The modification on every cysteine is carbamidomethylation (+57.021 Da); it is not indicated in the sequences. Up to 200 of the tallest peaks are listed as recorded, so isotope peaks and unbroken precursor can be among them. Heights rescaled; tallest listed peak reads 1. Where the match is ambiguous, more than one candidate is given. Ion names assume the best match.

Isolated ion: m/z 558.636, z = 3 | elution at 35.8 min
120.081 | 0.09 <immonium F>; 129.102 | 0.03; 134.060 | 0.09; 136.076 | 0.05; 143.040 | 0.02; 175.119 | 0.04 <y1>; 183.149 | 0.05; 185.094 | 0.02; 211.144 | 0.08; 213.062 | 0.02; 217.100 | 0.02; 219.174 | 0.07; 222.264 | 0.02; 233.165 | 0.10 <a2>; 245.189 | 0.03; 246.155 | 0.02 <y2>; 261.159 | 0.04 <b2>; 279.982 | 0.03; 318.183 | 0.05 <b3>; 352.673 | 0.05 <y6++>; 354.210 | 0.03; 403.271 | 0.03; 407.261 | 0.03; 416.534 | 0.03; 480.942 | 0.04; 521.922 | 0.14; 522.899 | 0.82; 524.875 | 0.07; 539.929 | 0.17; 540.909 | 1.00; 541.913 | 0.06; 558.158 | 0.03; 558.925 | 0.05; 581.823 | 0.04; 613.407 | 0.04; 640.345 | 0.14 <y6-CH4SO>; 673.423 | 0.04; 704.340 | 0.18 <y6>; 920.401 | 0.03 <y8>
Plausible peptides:
1) FLGLPLLTDPDM[+15.9949]VAR	0.90
PTMs: oxidation on M12 | Formula: C76H124N18O22S | Theoretical neutral mass: 1672.8858 Da | Intensity explained: 20% | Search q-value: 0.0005 | Measured neutral mass: 1672.886 Da | Order taken from the database: F1-L2, L4-L7, T8-D9, P10-V13

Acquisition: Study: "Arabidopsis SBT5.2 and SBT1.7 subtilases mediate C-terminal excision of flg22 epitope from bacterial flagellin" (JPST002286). Recorded for this sample: organism: Arabidopsis thaliana; strain: Columbia; material: native 2D gel piece of submerged culture medium; genotype: wild type; medium: B5 liquid medium with 1% sucrose; extract: in-gel Lys-C/trypsin digest; in-gel activity: highest active spot. For digestion, trypsin was used. Spectra were acquired by HCD fragmentation; the instrument was Q Exactive.